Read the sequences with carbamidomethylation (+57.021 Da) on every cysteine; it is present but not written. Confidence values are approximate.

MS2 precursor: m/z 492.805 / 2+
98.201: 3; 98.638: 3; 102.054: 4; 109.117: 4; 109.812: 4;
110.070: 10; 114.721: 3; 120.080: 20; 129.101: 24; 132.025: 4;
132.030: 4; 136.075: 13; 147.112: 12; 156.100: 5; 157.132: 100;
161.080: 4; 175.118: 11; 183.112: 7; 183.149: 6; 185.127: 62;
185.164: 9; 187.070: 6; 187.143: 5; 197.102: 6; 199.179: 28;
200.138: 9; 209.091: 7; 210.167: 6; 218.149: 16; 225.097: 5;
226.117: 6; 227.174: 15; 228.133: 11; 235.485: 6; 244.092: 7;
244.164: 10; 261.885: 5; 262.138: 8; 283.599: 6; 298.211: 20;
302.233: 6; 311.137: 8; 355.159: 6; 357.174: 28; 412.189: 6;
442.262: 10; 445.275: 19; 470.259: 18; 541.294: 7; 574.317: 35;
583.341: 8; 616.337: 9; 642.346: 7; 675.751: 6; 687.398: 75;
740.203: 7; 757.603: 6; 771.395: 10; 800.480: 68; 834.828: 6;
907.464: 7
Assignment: ALILENIAK [confident]
Mods: none
Monoisotopic mass: 983.6015 Da
Matched intensity: 65%
Backbone bonds with an ion: 6 of 8
Source protein: Cyclic nucleotide-binding protein (Fjoh_1740, A5FJ47)
Position in protein: 2-10
Organism: Flavobacterium johnsoniae
Order not shown by the fragments: A1-L2, N6-I7
Interpreted peaks: immonium E 102.054, y1-H2O 129.101, y1 147.112, a2 157.132, b2 185.127, LI-CO internal 199.179, y2-H2O 200.138, y2 218.149, LI internal 227.174, NI internal 228.133, EN internal 244.092, b3 298.211, LEN internal 357.174, y4 445.275, ILEN internal 470.259, y5 574.317, y6 687.398, y7 800.480

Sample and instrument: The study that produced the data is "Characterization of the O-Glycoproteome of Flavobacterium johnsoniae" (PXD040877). The sample analysed here came from Flavobacterium johnsoniae UW101. The digesting enzyme was trypsin. Acquisition was done on Orbitrap Fusion Lumos.